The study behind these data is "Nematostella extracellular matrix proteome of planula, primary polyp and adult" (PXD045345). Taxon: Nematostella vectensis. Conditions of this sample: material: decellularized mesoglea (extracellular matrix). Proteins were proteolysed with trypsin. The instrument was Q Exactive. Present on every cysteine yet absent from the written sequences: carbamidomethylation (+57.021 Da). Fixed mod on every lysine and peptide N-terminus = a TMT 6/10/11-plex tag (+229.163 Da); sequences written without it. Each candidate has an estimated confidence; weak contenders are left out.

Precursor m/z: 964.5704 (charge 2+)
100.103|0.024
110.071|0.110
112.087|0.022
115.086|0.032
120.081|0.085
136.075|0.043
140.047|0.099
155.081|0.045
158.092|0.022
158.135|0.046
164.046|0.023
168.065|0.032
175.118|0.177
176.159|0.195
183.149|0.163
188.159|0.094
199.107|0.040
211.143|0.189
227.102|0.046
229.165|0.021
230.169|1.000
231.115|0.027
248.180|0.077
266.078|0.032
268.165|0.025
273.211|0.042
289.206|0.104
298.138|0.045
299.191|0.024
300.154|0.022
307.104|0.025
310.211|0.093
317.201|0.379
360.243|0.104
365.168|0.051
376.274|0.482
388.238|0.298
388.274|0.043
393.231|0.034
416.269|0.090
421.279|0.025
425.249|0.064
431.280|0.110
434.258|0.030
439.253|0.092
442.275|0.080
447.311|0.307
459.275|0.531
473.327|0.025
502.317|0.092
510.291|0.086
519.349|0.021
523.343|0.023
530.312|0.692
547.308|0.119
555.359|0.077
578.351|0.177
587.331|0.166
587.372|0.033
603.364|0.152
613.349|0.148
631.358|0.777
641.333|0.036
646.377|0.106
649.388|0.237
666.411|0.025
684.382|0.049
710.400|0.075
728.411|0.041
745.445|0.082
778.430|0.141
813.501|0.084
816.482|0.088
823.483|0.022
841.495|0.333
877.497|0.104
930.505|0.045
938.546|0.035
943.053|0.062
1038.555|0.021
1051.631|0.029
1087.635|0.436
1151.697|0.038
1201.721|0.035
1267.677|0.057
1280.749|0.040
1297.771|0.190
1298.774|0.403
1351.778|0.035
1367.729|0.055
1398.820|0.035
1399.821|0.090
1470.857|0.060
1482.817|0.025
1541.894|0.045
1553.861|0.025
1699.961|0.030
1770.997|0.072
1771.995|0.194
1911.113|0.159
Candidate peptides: {"SAAATPIPLVEAMAK": "almost certain"}
Modified residues: only the fixed ones
Precursor error: +2.3 ppm
Share of listed intensity explained: 66%
Cleavages seen: 14 of 14
Source protein: Uncharacterized protein (NEMVEDRAFT_v1g237598, A7SYK6)
Location: 79-93
Organism: Nematostella vectensis
Measured neutral mass: 1927.126 Da
Peak assignments: [(376.274, "y1"), (447.311, "y2"), (578.351, "y3"), (649.388, "y4"), (778.430, "y5"), (877.497, "y6"), (1087.635, "y8"), (1297.771, "y10"), (1398.820, "y11"), (317.201, "b1"), (388.238, "b2"), (459.275, "b3"), (530.312, "b4"), (631.358, "b5"), (728.411, "b6"), (841.495, "b7"), (938.546, "b8"), (1051.631, "b9"), (1280.749, "y10-17"), (613.349, "b5-18"), (710.400, "b6-18"), (823.483, "b7-18"), (289.206, "a1"), (360.243, "a2"), (431.280, "a3"), (502.317, "a4"), (603.364, "a5"), (813.501, "a7"), (183.149, "internal PI-28"), (199.107, "internal TP"), (211.143, "internal PI"), (300.154, "internal VEA"), (310.211, "internal PLV"), (421.279, "internal PIPL"), (439.253, "internal PLVE"), (510.291, "internal PLVEA"), (641.333, "internal PLVEAM"), (230.169, "whole tag")]